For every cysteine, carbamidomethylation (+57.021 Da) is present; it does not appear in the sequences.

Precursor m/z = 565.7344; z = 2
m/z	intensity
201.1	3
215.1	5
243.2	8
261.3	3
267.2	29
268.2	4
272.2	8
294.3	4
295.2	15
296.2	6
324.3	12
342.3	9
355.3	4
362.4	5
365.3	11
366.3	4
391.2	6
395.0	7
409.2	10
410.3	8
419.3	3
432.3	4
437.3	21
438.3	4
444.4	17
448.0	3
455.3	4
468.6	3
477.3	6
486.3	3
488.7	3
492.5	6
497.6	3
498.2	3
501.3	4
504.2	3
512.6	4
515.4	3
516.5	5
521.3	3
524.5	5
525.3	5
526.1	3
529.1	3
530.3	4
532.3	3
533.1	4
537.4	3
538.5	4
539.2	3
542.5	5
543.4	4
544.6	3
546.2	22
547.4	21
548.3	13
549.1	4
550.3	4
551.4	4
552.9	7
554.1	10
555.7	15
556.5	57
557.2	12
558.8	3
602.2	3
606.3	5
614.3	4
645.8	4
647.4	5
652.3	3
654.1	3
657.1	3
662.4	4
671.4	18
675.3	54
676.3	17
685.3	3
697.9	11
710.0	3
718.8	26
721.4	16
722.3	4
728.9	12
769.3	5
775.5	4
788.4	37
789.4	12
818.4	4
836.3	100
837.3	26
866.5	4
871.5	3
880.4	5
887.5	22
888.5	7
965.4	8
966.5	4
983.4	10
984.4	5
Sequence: FFDDEDTGGK
Assignment confidence: 0.99
Theoretical neutral mass: 1129.4564 Da; Mass error: -1.9 ppm; Matched intensity: 32%; Backbone bonds with an ion: 7 of 9; Neutral mass: 1129.454 Da; Order taken from the database: G8-K10
Fragment ions: 243.2 = y3-H2O | 261.3 = y3 | 267.2 = a2 | 295.2 = b2 | 477.3 = y5 | 525.3 = b4 | 556.5 = precursor-H2O^2 | 606.3 = y6 | 721.4 = y7 | 722.3 = y7 isotope | 769.3 = b6 | 818.4 = y8-H2O | 836.3 = y8 | 837.3 = y8 isotope | 965.4 = y9-H2O | 983.4 = y9

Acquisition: In terms of species, the sample is from Magallana gigas. The sample: material: gill mitochondria; extract: phosphoprotein-enriched mitochondrial proteins. The sample was digested using trypsin. How were the ions fragmented? By CID. Fragment m/z values are accurate only to about 0.5.